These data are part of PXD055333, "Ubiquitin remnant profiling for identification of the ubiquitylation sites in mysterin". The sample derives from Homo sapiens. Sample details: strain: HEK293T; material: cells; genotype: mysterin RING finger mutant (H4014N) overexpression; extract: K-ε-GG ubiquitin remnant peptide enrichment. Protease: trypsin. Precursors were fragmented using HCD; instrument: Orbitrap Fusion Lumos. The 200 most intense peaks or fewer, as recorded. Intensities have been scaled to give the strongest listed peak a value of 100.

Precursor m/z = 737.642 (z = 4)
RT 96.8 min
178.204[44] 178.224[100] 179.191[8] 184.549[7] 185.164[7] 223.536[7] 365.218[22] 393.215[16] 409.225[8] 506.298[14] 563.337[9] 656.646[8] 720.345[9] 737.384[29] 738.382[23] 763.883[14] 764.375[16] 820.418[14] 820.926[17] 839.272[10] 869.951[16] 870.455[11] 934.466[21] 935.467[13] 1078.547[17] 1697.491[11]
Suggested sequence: EPALLSK[GG]QDIVLTTYNILTHDYGTK
Confidence in the match: 60%
Measured neutral mass: 2946.539 Da
Explained peaks:
934.466 y8
1078.547 b9-H2O
820.926 y14^2+ isotope
869.951 y15^2+
393.215 b4-H2O
506.298 b5-H2O
763.883 y13^2+
820.418 y14^2+
935.467 y8 isotope
870.455 y15^2+ isotope
720.345 y6